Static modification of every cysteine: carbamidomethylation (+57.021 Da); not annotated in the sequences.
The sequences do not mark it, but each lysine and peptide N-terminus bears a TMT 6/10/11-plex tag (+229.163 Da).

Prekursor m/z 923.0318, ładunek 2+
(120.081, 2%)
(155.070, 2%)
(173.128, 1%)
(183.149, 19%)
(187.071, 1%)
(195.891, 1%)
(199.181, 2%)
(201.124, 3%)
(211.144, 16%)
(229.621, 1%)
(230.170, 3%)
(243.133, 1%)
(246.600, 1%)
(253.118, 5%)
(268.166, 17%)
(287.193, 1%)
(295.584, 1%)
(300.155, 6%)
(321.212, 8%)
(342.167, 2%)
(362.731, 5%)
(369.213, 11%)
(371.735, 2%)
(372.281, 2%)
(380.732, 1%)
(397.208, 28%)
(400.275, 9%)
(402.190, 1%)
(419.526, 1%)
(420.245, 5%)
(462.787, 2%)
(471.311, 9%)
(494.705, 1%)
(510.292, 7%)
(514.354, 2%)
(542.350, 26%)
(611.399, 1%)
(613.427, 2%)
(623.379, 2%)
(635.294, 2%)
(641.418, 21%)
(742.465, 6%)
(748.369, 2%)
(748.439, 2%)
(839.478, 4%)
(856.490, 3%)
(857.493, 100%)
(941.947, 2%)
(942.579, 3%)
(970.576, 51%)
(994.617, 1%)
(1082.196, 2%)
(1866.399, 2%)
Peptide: GIAAVTDIPLGEIISF
P(correct): 0.99
Chemical formula: C83[13C]4H142N17[15N]O25
Theoretical neutral mass: 1844.0498 Da
Matched intensity: 84%
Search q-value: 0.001
Protein match: Acid ceramidase (ASAH1, Q13510)
Position in protein: 118-133
Protein's organism: Homo sapiens
Measured neutral mass: 1844.049 Da
Cleavage: one end was not made by the enzyme
Order not shown by the fragments: P9-I14, S15-F16
Peak labels:
b7	857.493
b8	970.576
internal-PLGE	397.208
b4	542.350
b5	641.418
internal-IP-28	183.149
internal-PLG	268.166
internal-IP	211.144
b3	471.311
b2	400.275
internal-PLGEI	510.292
internal-LGE	300.155
b6	742.465
y2	253.118
b7-18	839.478
a8	942.579
internal-VT	201.124
tag ion	230.170
a4	514.354
immonium F	120.081
a2	372.281
internal-PLGEII	623.379
a5	613.427
b1	287.193
internal-EI	243.133
internal-GE	187.071
internal-VT-28	173.128

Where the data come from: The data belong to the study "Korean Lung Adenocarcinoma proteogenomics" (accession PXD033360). This one is from Homo sapiens. Recorded for this sample: material: lung tissue; clinical group: never-smoker lung adenocarcinoma without EGFR or ALK alteration; extract: tryptic peptides, high-pH reversed-phase fraction, global proteome; fraction: 5. The enzyme used for digestion was trypsin. These are HCD spectra acquired on Q Exactive.